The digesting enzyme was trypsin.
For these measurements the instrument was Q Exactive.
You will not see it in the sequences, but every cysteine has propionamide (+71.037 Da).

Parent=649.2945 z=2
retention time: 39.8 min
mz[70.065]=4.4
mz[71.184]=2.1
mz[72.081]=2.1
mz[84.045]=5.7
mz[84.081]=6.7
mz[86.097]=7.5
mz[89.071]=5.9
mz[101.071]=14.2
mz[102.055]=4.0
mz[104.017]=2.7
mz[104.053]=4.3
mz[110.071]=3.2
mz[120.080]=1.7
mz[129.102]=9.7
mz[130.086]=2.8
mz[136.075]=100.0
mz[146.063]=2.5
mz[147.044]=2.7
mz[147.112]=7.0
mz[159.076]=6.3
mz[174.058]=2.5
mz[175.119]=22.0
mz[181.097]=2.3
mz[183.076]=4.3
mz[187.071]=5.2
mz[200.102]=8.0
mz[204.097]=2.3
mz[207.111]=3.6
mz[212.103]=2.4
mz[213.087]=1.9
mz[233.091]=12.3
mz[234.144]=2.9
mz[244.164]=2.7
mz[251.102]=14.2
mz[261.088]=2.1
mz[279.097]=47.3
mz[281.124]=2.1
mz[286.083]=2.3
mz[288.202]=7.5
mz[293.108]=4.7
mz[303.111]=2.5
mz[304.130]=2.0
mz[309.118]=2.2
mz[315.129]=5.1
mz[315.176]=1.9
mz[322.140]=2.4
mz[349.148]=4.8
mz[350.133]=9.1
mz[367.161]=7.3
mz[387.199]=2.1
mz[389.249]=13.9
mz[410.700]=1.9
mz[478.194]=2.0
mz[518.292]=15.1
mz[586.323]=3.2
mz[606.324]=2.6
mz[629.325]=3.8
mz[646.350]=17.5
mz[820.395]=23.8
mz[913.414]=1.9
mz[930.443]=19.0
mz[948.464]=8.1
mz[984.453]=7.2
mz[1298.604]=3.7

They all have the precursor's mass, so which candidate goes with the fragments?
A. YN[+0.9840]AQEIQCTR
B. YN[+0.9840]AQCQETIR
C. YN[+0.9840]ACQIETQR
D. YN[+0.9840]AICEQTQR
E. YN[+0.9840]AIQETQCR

Option B: YN[+0.9840]AQCQETIR.

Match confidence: almost certain
Marked peaks:
imm. E-H2O: 84.05
imm. L/I: 86.10
imm. Q: 101.07
imm. E: 102.06
imm. Y: 136.08
int. N[+0.9840]A-CO: 159.08
y1: 175.12
int. N[+0.9840]A: 187.07
int. AQ: 200.10
a2: 251.10
b2-H2O: 261.09
b2: 279.10
y2: 288.20
int. QC: 303.11
int. N[+0.9840]AQ: 315.13
a3: 322.14
b3: 350.13
y3: 389.25
y6^2: 410.70
b4: 478.19
y4: 518.29
y5-NH3: 629.33
y5: 646.35
y6: 820.40
y7-H2O: 930.44